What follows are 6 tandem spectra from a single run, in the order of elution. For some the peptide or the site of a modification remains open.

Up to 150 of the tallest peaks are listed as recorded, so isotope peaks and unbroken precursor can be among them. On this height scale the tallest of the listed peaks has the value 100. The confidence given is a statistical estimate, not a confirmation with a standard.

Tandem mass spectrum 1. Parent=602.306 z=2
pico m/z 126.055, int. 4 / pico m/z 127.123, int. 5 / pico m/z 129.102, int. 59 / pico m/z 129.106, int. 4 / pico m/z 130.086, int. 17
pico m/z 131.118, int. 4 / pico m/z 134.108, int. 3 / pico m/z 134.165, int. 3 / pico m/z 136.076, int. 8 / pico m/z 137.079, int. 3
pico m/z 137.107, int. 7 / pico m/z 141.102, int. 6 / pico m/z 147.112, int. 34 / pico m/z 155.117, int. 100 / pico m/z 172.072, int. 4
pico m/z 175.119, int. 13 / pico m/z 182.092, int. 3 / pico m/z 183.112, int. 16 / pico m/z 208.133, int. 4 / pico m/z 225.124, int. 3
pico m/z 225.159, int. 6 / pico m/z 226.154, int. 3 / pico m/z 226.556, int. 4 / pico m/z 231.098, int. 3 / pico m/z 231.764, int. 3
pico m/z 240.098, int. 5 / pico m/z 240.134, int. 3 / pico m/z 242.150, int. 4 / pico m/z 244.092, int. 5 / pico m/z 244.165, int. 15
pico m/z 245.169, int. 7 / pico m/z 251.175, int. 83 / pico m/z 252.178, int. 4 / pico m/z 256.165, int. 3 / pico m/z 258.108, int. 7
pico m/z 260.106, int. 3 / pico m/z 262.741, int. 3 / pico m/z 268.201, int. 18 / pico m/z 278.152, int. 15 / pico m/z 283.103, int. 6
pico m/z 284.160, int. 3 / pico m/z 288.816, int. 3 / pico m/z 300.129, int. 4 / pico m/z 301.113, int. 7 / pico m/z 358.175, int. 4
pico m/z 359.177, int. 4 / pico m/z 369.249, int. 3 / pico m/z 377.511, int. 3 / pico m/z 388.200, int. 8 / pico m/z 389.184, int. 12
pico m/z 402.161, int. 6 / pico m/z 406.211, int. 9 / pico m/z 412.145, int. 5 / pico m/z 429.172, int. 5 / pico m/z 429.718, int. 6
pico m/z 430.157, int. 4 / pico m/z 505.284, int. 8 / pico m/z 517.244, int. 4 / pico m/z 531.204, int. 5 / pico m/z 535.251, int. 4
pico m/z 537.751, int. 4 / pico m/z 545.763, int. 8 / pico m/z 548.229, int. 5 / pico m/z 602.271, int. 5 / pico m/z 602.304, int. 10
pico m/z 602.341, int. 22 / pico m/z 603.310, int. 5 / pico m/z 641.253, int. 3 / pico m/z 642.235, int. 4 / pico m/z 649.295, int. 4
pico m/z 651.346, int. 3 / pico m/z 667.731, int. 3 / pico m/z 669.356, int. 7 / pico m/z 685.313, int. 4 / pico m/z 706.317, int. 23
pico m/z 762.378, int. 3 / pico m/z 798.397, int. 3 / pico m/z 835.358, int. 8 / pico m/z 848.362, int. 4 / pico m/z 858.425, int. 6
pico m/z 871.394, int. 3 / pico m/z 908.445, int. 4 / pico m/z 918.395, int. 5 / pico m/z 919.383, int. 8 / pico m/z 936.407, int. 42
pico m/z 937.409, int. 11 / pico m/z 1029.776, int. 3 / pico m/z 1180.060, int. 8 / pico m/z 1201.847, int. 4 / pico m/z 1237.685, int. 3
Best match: [Delta:H(2)C(2)]-LKTEGNEQMK, probability 0.80; else something unlisted, probability 0.20
Annotation: 129.10 is y1-H2O, 130.09 is y1-NH3, 147.11 is y1, 172.07 is GN internal, 231.10 is TE internal, 240.10 is EQ-H2O internal, 244.09 is NE internal, 251.18 is b2-NH3, 252.18 is b2-NH3 M+1, 258.11 is EQ internal, 260.11 is QM internal, 268.20 is b2, 278.15 is y2, 283.10 is EGN-H2O internal, 301.11 is EGN internal, 369.25 is b3, 388.20 is y3-H2O, 389.18 is y3-NH3, 402.16 is TEGN internal, 406.21 is y3, 429.17 is GNEQ internal, 430.16 is EGNE internal, 517.24 is y4-H2O, 535.25 is y4, 602.30 is parent++, 649.30 is y5, 651.35 is b6-H2O, 669.36 is b6, 706.32 is y6, 798.40 is b7, 835.36 is y7, 908.45 is b8-H2O, 918.40 is y8-H2O, 919.38 is y8-NH3, 936.41 is y8, 937.41 is y8 M+1

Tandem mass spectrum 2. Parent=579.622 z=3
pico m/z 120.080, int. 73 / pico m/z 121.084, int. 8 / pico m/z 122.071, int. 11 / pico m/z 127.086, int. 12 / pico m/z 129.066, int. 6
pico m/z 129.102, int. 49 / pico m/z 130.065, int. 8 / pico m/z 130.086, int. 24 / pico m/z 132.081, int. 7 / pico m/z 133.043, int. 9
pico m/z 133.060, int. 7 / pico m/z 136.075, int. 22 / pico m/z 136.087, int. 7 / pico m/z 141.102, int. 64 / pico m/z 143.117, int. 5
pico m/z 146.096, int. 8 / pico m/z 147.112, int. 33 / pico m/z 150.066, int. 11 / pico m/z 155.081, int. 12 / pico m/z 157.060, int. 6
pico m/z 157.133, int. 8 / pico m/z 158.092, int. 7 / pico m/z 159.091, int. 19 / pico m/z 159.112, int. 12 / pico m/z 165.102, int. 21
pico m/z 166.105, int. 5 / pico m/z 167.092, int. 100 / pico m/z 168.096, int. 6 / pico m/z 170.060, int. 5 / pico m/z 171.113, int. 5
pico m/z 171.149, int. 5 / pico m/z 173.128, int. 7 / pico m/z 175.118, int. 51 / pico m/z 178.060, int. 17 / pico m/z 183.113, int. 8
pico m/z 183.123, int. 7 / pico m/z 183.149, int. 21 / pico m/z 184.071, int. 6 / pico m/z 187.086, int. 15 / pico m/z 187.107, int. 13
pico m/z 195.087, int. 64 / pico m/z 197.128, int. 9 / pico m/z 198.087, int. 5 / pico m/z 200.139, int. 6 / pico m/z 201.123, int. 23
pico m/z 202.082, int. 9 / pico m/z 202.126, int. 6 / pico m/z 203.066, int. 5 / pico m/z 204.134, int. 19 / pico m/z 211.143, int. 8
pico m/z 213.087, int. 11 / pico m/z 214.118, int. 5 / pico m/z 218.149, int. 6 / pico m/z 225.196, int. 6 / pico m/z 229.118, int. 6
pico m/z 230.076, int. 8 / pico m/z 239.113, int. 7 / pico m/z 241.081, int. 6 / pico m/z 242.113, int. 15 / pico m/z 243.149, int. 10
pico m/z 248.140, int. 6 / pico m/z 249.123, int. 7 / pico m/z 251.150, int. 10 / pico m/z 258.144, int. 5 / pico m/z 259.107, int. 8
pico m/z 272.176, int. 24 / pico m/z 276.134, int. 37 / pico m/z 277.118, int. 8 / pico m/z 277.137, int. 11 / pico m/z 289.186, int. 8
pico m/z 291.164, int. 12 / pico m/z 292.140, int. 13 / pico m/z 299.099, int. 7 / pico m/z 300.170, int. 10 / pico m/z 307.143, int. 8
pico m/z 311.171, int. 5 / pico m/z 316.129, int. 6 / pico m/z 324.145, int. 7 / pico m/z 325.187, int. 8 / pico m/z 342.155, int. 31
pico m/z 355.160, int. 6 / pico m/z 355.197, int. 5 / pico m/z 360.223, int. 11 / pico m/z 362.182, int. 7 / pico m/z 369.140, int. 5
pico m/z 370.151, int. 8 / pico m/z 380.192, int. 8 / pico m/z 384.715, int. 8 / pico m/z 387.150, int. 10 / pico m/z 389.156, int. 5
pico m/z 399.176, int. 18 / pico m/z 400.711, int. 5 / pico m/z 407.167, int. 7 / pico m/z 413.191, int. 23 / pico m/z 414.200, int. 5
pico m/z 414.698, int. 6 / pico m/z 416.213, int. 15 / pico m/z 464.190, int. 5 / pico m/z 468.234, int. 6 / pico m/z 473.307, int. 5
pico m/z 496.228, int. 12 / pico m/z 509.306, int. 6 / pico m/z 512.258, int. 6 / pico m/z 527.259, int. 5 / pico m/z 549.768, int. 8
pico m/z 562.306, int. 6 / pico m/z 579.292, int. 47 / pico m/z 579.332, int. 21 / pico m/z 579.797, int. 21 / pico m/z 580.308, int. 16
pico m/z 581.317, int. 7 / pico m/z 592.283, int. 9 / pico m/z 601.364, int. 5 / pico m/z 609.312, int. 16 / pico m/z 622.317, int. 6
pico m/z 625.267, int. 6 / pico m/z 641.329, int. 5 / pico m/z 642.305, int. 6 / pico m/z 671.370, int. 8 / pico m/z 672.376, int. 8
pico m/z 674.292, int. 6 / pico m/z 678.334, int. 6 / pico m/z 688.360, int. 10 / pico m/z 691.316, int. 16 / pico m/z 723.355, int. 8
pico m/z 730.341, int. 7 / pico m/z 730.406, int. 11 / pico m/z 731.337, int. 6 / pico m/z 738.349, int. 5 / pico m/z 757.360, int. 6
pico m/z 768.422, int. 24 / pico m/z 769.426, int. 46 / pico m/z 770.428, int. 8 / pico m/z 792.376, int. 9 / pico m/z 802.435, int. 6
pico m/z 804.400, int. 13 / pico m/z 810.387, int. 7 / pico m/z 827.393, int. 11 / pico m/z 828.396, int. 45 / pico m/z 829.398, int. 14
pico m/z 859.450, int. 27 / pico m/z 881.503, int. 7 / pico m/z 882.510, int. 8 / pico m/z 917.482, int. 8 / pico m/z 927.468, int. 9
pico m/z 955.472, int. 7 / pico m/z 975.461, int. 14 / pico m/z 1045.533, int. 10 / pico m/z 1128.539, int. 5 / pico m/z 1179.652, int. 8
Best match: GHFGPINSVAFH[Carbamidomethyl]PDGK, probability 0.75; else something unlisted, probability 0.25
Annotation: 120.08 is Imm-F, 121.08 is Imm-F M+1, 129.10 is y1-H2O, 130.09 is y1-NH3, 147.11 is y1, 167.09 is a2, 168.10 is a2 M+1, 187.11 is y2-NH3, 195.09 is b2, 204.13 is y2, 258.14 is SVA internal, 324.15 is b3-H2O, 325.19 is PIN internal, 342.16 is b3, 362.18 is b7++, 399.18 is b4, 407.17 is H[Carbamidomethyl]PD internal, 413.19 is AFH[Carbamidomethyl] internal, 414.70 is y7++, 416.21 is y4, 464.19 is H[Carbamidomethyl]PDG internal, 468.23 is a5, 496.23 is b5, 512.26 is VAFH[Carbamidomethyl] internal, 581.32 is a6, 592.28 is y5-H2O, 609.31 is b6, 723.36 is b7, 757.36 is y6, 792.38 is b8-H2O, 810.39 is b8, 828.40 is y7, 829.40 is y7 M+1, 927.47 is y8, 1128.54 is y10

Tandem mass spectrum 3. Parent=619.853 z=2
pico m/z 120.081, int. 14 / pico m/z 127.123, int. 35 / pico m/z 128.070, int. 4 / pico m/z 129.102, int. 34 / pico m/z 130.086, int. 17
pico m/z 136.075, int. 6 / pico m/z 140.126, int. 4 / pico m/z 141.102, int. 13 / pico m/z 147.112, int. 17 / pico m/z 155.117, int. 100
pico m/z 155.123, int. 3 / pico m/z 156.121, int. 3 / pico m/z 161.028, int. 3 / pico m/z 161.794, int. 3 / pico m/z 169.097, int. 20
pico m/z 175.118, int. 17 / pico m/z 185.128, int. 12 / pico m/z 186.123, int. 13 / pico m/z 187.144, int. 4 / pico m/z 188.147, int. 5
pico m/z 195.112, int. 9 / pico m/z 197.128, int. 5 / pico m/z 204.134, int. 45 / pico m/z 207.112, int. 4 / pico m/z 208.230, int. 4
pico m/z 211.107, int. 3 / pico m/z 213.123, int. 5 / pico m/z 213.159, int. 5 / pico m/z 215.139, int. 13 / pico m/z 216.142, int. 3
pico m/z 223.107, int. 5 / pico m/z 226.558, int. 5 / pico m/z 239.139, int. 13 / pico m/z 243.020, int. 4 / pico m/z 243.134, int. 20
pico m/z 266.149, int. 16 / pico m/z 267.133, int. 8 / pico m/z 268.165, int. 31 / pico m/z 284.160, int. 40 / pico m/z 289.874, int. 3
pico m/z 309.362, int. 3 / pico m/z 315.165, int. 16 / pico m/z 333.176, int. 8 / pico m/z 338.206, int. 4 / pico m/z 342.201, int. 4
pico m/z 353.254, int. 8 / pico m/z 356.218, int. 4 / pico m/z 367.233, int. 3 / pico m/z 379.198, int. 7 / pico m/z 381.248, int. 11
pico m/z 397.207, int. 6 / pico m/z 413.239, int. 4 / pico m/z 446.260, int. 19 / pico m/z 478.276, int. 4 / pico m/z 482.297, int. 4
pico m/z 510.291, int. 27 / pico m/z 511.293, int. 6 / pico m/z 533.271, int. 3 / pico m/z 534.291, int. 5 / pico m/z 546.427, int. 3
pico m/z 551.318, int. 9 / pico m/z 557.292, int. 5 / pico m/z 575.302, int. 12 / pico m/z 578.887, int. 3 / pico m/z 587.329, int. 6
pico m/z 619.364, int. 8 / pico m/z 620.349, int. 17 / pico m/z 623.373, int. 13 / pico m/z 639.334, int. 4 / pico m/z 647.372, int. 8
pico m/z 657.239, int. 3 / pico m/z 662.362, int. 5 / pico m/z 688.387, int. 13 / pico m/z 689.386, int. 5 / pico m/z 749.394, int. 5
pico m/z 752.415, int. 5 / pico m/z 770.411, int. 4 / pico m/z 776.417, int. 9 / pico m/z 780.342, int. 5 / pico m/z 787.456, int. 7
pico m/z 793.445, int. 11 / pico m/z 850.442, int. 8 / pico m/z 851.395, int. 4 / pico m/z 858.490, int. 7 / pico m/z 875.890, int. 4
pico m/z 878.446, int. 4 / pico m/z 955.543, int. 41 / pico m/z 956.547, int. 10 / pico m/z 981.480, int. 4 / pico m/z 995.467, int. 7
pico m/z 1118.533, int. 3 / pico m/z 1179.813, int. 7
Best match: [Delta:H(2)C(2)]-KEPAVLELEGK, probability 0.90
Monoisotopic mass: 1237.6918 Da; Protein's organism: Homo sapiens
Annotation: 127.12 is a1, 129.10 is y1-H2O, 130.09 is y1-NH3, 141.10 is PA-CO internal, 147.11 is y1, 155.12 is b1, 156.12 is b1 M+1, 169.10 is PA internal, 186.12 is y2-H2O, 204.13 is y2, 213.16 is VL internal, 215.14 is LE-CO internal, 216.14 is LE-CO internal M+1, 243.13 is LE internal, 266.15 is b2-H2O, 267.13 is b2-NH3, 268.17 is PAV internal, 284.16 is b2, 315.17 is y3-H2O, 333.18 is y3, 338.21 is LEL-H2O internal, 342.20 is VLE internal, 356.22 is LEL internal, 381.25 is PAVL internal, 397.21 is EPAV internal, 413.24 is AVLE internal, 446.26 is y4, 478.28 is y9++, 510.29 is PAVLE internal, 511.29 is PAVLE internal M+1, 534.29 is b5-NH3, 551.32 is b5, 557.29 is y5-H2O, 575.30 is y5, 623.37 is PAVLEL internal, 647.37 is b6-NH3, 688.39 is y6, 689.39 is y6 M+1, 776.42 is b7-NH3, 787.46 is y7, 793.45 is b7, 858.49 is y8, 955.54 is y9, 956.55 is y9 M+1

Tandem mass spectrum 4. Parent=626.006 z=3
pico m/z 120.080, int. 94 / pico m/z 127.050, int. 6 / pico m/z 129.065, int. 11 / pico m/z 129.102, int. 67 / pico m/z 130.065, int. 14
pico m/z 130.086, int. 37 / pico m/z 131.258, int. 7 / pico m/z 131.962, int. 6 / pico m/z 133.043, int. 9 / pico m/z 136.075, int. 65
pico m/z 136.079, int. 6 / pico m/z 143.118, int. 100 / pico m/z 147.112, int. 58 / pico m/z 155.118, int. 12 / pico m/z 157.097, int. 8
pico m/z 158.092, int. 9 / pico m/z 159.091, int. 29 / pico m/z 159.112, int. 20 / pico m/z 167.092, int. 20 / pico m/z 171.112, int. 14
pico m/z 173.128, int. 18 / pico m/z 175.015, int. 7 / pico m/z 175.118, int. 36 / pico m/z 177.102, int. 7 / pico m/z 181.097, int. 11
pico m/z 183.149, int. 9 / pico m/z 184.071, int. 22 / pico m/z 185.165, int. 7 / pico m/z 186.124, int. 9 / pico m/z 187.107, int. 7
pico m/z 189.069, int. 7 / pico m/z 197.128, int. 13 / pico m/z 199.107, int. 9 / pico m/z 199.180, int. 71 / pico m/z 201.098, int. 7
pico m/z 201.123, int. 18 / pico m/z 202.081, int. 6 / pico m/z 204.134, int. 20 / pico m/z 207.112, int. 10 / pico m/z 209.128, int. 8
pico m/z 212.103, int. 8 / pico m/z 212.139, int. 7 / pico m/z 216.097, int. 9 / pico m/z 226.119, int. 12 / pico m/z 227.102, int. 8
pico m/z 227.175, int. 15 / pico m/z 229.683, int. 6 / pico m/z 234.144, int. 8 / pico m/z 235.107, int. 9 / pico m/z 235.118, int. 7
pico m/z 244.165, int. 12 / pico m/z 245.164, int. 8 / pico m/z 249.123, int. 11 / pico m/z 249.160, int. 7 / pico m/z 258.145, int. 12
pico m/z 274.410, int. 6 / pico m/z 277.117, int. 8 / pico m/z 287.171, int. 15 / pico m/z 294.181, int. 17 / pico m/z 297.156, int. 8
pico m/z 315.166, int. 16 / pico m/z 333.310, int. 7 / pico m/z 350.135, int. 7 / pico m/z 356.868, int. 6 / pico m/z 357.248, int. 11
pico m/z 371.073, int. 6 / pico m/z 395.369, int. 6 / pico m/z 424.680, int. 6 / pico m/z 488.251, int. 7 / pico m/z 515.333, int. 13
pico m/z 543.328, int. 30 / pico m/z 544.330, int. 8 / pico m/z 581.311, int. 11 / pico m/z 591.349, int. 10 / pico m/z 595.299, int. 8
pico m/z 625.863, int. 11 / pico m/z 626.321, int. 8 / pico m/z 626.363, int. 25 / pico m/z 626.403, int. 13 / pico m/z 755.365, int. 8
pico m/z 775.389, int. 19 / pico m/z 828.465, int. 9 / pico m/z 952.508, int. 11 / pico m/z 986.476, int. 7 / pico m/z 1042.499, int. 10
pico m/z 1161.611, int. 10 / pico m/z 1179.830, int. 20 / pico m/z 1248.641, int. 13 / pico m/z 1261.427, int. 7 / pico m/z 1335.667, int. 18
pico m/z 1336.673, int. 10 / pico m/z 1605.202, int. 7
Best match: ILGSGISSSSVLH[Carbamidomethyl]GMVFK, probability 0.70; else something unlisted, probability 0.30
Annotation: 120.08 is Imm-F, 129.10 is y1-H2O, 130.09 is y1-NH3, 147.11 is y1, 184.07 is GSG-H2O internal, 197.13 is y3++, 199.18 is a2, 202.08 is GSG internal, 227.18 is b2, 258.15 is LGS internal, 294.18 is y2, 315.17 is LGSG internal, 581.31 is y5, 775.39 is y6, 1161.61 is y10, 1248.64 is y11, 1335.67 is y12, 1336.67 is y12 M+1

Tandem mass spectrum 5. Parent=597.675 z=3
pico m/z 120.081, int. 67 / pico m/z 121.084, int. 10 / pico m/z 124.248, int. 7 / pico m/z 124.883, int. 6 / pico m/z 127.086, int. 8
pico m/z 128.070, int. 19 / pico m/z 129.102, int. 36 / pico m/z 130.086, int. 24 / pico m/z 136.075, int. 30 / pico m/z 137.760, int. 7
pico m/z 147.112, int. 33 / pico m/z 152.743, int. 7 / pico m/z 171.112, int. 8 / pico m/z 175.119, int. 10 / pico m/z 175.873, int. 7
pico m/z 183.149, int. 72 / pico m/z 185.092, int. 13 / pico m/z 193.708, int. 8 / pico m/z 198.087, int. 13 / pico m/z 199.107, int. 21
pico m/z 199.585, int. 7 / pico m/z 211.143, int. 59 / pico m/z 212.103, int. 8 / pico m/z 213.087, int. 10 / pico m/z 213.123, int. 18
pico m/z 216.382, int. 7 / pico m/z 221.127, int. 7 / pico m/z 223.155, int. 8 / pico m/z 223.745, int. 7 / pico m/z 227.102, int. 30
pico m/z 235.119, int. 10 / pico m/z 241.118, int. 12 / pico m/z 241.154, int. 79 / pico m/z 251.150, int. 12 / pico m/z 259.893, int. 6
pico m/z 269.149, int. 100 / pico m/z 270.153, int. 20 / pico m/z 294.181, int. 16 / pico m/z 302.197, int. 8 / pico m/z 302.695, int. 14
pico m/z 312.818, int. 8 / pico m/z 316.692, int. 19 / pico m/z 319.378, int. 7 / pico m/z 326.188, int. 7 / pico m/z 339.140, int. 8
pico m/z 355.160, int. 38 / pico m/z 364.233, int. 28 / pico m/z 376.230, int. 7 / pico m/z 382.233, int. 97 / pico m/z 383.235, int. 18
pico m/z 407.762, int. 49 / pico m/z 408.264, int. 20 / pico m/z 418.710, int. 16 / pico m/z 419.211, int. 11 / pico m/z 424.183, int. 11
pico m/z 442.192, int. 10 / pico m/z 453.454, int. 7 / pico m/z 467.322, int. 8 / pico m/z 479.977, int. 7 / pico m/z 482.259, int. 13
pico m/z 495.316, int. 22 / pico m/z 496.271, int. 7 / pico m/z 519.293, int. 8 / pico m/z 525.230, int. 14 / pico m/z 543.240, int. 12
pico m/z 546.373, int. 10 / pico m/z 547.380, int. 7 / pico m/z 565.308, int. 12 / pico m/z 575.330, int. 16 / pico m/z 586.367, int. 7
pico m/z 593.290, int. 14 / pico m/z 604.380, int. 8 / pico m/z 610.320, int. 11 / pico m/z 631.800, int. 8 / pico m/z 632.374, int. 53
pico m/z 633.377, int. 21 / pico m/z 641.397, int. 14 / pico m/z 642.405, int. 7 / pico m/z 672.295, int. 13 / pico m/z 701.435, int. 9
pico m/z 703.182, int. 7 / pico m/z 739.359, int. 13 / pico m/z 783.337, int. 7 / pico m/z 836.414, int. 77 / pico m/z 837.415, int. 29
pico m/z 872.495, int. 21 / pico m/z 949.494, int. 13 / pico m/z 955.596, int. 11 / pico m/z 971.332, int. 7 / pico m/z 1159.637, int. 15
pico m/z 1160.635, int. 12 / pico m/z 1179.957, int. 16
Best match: [Delta:H(2)C(2)]-LELLHPIIPEQSTFK, probability 0.90
Monoisotopic mass: 1789.9978 Da; Protein's organism: Homo sapiens
Annotation: 120.08 is Imm-F, 121.08 is Imm-F M+1, 129.10 is y1-H2O, 130.09 is y1-NH3, 147.11 is y1, 183.15 is PI-CO internal, 199.11 is PE-CO internal, 211.14 is PI internal, 223.16 is LH-CO internal, 227.10 is PE internal, 235.12 is HP internal, 241.15 is a2, 251.15 is LH internal, 269.15 is b2, 270.15 is b2 M+1, 294.18 is y2, 316.69 is b5++, 355.16 is PEQ internal, 364.23 is LLH internal, 382.23 is b3, 383.24 is b3 M+1, 418.71 is y7++, 419.21 is y7++ M+1, 442.19 is PEQS internal, 467.32 is a4, 482.26 is y4, 495.32 is b4, 543.24 is PEQST internal, 593.29 is y5-NH3, 604.38 is a5, 610.32 is y5, 632.37 is b5, 633.38 is b5 M+1, 739.36 is y6, 836.41 is y7, 837.42 is y7 M+1, 949.49 is y8, 955.60 is b8, 1159.64 is y10, 1160.64 is y10 M+1

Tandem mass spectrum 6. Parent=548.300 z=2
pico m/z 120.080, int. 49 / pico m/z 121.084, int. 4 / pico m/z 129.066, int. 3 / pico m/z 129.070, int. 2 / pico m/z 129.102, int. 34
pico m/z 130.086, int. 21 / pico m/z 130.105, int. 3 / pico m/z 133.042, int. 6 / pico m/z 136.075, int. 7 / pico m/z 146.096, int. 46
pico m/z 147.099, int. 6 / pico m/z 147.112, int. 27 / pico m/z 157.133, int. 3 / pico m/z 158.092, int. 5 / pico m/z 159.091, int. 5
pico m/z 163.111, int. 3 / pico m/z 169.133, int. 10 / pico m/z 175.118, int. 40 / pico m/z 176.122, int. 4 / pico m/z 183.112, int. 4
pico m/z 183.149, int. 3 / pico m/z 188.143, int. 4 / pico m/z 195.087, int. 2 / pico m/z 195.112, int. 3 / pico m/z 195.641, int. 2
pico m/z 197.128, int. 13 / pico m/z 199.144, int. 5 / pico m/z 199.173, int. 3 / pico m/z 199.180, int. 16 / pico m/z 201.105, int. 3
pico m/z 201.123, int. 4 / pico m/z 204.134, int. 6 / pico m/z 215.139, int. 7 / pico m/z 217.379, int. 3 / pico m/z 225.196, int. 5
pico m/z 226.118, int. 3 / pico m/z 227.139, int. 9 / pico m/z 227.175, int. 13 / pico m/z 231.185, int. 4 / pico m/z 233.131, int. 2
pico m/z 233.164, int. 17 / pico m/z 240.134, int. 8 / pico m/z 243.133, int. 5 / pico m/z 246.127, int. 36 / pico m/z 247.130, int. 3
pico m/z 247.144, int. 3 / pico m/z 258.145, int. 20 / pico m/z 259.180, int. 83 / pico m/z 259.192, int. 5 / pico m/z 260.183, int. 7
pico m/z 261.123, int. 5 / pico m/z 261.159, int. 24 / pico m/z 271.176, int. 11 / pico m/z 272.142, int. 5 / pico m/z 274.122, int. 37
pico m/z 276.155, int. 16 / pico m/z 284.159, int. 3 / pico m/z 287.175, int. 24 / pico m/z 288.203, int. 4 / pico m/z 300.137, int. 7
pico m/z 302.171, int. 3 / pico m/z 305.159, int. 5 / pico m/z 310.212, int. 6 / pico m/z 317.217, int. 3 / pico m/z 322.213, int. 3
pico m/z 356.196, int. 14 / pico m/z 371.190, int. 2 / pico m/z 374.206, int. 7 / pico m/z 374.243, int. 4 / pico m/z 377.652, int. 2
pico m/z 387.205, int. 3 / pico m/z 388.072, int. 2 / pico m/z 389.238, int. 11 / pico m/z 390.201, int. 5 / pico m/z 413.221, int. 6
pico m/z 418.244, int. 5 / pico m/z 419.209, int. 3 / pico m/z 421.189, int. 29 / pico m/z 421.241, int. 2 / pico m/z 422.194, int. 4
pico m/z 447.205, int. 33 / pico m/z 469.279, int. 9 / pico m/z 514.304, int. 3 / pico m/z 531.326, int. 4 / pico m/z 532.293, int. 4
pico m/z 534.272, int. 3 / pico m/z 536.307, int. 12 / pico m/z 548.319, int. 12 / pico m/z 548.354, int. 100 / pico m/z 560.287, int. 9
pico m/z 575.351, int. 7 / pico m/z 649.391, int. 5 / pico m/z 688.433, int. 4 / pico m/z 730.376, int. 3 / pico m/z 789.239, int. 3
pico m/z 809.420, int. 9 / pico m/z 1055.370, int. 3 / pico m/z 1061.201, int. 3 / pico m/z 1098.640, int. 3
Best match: [Delta:H(2)C(2)]-FLC[Carbamidomethyl]IFLEK, probability 0.90
Monoisotopic mass: 1094.5834 Da; Protein's organism: Homo sapiens
Annotation: 120.08 is Imm-F, 121.08 is Imm-F M+1, 129.10 is y1-H2O, 130.09 is y1-NH3, 130.11 is y1-H2O M+1, 133.04 is Imm-C(cam), 146.10 is a1, 147.10 is a1 M+1, 147.11 is y1, 258.15 is y2-H2O, 259.18 is a2, 260.18 is a2 M+1, 276.16 is y2, 287.18 is b2, 374.24 is IFL internal, 387.21 is LC[Carbamidomethyl]I internal, 389.24 is y3, 390.20 is FLE internal, 419.21 is a3, 421.19 is C[Carbamidomethyl]IF internal, 422.19 is C[Carbamidomethyl]IF internal M+1, 447.21 is b3, 532.29 is a4, 534.27 is LC[Carbamidomethyl]IF internal, 536.31 is y4, 560.29 is b4, 649.39 is y5, 809.42 is y6

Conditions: Organism(s): Homo sapiens. Conditions of this sample: strain: OCI-AML5; material: cells. The protein sample was treated with trypsin for digestion. Measured on Q Exactive HF (HCD).